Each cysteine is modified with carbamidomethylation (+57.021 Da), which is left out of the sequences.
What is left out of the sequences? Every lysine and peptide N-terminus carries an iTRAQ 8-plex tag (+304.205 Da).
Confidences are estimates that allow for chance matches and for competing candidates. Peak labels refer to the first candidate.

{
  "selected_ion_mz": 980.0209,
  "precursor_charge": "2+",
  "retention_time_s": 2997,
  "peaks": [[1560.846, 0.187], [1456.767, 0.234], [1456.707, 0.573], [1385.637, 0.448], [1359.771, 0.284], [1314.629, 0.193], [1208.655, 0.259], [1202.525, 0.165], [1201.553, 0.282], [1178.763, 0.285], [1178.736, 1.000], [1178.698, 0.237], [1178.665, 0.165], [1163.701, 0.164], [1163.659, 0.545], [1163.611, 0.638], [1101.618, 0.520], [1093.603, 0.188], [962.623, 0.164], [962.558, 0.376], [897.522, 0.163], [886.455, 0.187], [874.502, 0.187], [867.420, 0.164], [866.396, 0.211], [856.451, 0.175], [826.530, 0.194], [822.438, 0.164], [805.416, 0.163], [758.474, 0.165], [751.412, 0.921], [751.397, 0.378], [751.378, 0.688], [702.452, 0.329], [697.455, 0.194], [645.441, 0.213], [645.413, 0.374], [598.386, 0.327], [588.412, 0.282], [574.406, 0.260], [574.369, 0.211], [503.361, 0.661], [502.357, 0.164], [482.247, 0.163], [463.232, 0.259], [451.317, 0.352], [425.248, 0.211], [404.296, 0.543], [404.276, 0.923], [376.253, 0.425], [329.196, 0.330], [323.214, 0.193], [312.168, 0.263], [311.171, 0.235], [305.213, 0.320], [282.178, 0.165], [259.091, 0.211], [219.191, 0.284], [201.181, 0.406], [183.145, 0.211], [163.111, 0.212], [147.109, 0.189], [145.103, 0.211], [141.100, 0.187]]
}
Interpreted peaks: y3 = 329.196 | y7 = 751.397 | y11 = 1201.553 | y12 = 1314.629 | y13 = 1385.637 | y14 = 1456.707 | b1 = 404.276 | b2 = 503.361 | b4 = 645.413 | b8 = 1093.603 | b9 = 1208.655 | y3-NH3 = 312.168 | cleaved tag = 305.213
Best candidate: VVAALGYDN(deam)GFFAPGR [75%]; else anything else [25%]
Precursor neutral mass: 1958.027 Da

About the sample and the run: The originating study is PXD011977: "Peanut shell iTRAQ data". This one is from Arachis hypogaea. iTRAQ-labelled peptides pooled, fractionated by high-pH (pH 9.8) reversed-phase HPLC on a Prominence system, fractions analysed on a TripleTOF 5600. Experimental condition: run type: fraction series; material: shell; extract: high-pH reversed-phase peptide fraction; itraq channels: mixed treatment conditions. Cleavage enzyme: trypsin. Instrument for these spectra: TripleTOF 5600.